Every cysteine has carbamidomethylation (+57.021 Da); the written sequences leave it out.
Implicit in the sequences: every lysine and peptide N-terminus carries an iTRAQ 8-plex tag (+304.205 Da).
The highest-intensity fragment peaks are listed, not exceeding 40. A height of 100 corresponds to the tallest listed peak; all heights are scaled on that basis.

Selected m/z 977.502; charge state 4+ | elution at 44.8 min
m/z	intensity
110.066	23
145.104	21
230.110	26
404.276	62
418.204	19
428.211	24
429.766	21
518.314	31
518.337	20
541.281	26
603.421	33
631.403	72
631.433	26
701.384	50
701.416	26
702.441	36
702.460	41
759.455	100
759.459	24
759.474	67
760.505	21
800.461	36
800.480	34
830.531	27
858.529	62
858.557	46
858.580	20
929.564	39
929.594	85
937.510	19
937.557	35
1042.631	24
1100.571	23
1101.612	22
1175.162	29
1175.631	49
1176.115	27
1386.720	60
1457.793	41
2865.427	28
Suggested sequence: VNLAGVAIGDGATDPTTQILTHANTAYHVGLINER (90%)
PTMs: only the fixed ones; Theoretical neutral mass: 3906.0542 Da; Matched intensity: 50%; Backbone bonds with an ion: 14 of 34; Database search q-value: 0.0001; Protein match: Carboxypeptidase (Ahy_B04g070834, A0A444ZJ69); Species: Arachis hypogaea; Measured neutral mass: 3905.979 Da; Residues the ladder does not order: G9-A23, N24-A26, G30-I32, N33-R35
Matched peaks: 631.403 is b3; 759.474 is b5; 858.529 is b6; 404.276 is b1; 1386.720 is y12; 701.384 is y6; 929.564 is b7; 800.461 is y7; 702.441 is b4; 603.421 is a3; 518.314 is b2; 2865.427 is y27; 830.531 is a6; 230.110 is int TQ; 428.211 is int PTTQ; 1042.631 is b8; 1100.571 is y9; 418.204 is y3; 937.510 is y8

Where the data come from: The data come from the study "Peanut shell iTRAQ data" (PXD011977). The sample comes from Arachis hypogaea. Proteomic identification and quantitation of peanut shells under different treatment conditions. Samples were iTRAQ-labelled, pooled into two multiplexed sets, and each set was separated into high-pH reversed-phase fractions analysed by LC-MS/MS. Sample details: run type: fraction series; material: shell; extract: high-pH reversed-phase peptide fraction; itraq channels: mixed treatment conditions. For digestion, trypsin was used. The measurements were made on TripleTOF 5600.